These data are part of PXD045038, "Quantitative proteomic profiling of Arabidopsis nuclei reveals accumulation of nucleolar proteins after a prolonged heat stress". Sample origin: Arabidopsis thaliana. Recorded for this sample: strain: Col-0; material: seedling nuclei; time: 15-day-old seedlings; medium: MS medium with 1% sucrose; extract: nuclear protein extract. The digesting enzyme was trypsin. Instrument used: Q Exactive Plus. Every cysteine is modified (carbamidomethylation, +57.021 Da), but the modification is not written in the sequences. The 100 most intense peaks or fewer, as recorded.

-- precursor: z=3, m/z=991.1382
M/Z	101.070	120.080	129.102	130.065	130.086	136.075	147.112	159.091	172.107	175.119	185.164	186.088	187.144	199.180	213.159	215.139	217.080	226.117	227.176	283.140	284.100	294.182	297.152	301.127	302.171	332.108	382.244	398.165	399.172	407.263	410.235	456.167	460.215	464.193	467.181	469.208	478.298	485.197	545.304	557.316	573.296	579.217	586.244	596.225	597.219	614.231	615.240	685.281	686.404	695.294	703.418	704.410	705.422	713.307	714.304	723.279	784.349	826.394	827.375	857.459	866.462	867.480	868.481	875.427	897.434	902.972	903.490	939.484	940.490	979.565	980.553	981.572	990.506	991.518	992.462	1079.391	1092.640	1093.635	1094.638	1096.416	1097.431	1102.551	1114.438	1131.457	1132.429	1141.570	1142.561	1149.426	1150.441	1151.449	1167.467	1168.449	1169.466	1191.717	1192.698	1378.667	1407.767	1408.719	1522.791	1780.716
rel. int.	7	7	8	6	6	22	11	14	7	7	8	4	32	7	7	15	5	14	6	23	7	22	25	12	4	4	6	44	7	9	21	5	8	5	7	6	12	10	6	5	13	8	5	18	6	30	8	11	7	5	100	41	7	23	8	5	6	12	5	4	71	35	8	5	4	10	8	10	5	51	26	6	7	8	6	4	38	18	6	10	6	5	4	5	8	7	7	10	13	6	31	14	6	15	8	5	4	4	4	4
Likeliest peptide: WNYDGSSTGQAPGQDSEVILYPQAIFK
ID confidence: near certain, 99%
Elemental formula: C134H195N33O44
Precursor mass error: -3.6 ppm
Bond coverage: 17 of 26
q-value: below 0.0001
What each peak is:
* 101.070 = imm(Q)
* 120.080 = imm(F)
* 129.102 = y1-H2O
* 130.086 = y1-NH3
* 136.075 = imm(Y)
* 147.112 = y1
* 159.091 = imm(W)
* 185.164 = internal VI-CO
* 186.088 = internal GQ
* 199.180 = internal IL-CO
* 213.159 = internal VI
* 217.080 = internal SE
* 226.117 = internal PQ
* 227.176 = internal IL
* 283.140 = internal PGQ
* 284.100 = b2-NH3
* 294.182 = y2
* 297.152 = internal QAP
* 301.127 = b2
* 332.108 = internal DSE
* 398.165 = internal PGQD
* 399.172 = internal PGQD M+1
* 407.263 = y3
* 410.235 = internal PQAI
* 460.215 = internal YPQA
* 464.193 = b3
* 478.298 = y4
* 485.197 = internal PGQDS
* 579.217 = b4
* 703.418 = y6
* 704.410 = y12²⁺
* 723.279 = b6
* 866.462 = y7
* 902.972 = y16²⁺
* 979.565 = y8
* 1079.391 = b10-NH3
* 1092.640 = y9
* 1093.635 = y9 M+1
* 1094.638 = y9 M+2
* 1096.416 = b10
* 1150.441 = b11-NH3
* 1151.449 = b11-NH3 M+1
* 1167.467 = b11
* 1191.717 = y10
* 1407.767 = y12
* 1522.791 = y13
* 1780.716 = b17